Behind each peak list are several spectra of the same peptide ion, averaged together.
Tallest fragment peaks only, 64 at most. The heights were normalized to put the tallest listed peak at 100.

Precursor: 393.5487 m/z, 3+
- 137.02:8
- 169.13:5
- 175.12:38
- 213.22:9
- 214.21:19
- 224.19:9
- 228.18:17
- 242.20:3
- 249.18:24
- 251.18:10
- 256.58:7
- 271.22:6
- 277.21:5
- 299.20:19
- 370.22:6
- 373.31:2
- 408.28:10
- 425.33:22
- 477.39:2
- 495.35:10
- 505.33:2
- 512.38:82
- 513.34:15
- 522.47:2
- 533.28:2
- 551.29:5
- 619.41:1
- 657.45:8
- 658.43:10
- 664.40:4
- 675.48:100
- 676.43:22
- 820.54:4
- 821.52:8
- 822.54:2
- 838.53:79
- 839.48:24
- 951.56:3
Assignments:
- y1+, 175.12
- y3++, 213.22
- b2+, 228.18
- y4++, 256.58
- y2-NH3+, 271.22
- y3-NH3+, 408.28
- y3+, 425.33
- y4-NH3+, 495.35
- y4+, 512.38
- y4+ M+1, 513.34
- y5-H2O+, 657.45
- y5-NH3+, 658.43
- y5+, 675.48
- y5+ M+1, 676.43
- y6-H2O+, 820.54
- y6+, 838.53
- y6+ M+1, 839.48
- y7+, 951.56
Best hit: VQIYYSHLR
Estimated probability: 0.99
Modified residues: none
Monoisotopic mass: 1177.6244 Da
Intensity explained: 77%
Protein's organism: Zea mays
Residues whose order the peaks leave open: V1-Q2, H7-L8

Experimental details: Source organism: Zea mays. The peptide ions were fragmented by HCD. Fragments were measured at unit resolution, so match them within 0.5 m/z.